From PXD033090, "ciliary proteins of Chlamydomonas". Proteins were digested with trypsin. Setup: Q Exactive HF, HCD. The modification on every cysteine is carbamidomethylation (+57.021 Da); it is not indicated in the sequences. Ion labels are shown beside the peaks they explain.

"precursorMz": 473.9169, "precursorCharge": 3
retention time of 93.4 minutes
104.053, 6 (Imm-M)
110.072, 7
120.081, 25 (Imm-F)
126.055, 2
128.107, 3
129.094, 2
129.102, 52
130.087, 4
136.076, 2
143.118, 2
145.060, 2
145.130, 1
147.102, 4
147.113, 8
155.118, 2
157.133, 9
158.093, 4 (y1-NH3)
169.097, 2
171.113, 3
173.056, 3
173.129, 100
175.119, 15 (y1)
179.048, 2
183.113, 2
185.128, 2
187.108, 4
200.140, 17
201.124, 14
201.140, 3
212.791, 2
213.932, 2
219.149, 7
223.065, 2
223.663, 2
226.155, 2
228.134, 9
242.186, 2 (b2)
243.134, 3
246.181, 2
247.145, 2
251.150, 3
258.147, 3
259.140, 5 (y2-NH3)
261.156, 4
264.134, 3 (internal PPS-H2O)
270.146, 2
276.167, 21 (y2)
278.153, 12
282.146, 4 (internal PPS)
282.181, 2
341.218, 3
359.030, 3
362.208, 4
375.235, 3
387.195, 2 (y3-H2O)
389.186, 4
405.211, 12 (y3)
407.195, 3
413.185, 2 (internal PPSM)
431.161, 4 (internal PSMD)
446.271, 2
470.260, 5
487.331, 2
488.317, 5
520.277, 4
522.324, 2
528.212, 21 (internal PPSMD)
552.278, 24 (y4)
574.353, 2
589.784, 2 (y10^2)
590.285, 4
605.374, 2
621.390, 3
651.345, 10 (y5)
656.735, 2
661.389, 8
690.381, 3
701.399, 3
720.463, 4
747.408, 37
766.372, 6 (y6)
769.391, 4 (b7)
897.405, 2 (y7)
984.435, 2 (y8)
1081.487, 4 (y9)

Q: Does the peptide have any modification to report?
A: None to report.

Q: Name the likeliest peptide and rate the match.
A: LKPPSMDVFETR (0.99)

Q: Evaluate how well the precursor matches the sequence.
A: The calculated m/z is 473.9149, so the error is +4.3 ppm.